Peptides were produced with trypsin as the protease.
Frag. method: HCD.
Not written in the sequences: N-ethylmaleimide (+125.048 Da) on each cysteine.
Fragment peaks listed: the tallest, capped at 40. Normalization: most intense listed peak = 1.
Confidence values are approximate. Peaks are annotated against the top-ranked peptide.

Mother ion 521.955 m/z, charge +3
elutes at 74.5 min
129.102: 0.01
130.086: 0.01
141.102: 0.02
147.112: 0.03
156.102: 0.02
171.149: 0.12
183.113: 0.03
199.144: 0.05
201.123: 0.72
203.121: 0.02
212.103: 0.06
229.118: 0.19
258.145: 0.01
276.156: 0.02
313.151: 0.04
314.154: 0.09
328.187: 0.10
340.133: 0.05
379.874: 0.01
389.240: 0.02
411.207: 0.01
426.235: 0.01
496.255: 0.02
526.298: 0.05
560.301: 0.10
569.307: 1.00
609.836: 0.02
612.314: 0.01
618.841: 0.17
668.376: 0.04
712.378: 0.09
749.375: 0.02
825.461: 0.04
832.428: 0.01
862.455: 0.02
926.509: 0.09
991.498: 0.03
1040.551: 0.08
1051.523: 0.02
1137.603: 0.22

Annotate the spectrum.
  147.112 y1 +K
  276.156 y2 +E
  389.240 y3 +L
  526.298 y4 +H
  712.378 y5 +W
  825.461 y6 +L
  926.509 y7 +T
  1040.551 y8 +N
  1137.603 y9 +P
  569.307 y9^2+
  618.841 y10^2+ +V
  668.376 y11^2+ +V
  229.118 b2 +DI
  328.187 b3 +V
  129.102 y1-H2O
  130.086 y1-NH3
  258.145 y2-H2O
  560.301 y9-H2O^2+
  609.836 y10-H2O^2+
  201.123 a2
  171.149 internal VV-CO
  199.144 internal VV
  212.103 internal PN
  313.151 internal PNT
  426.235 internal PNTL
  612.314 internal PNTLW
  749.375 internal PNTLWH

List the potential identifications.
#1 DIVVPNTLWHLEK (prob. 0.99)

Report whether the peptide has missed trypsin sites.
None.

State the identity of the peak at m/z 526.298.
m/z 526.298 represents y4, namely the last 4 residues (HLEK), charge 1+.

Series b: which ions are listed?
b2 and b3.

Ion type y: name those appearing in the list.
y1, y2, y3, y4, y5, y6, y7, y8, y9, y10 and y11.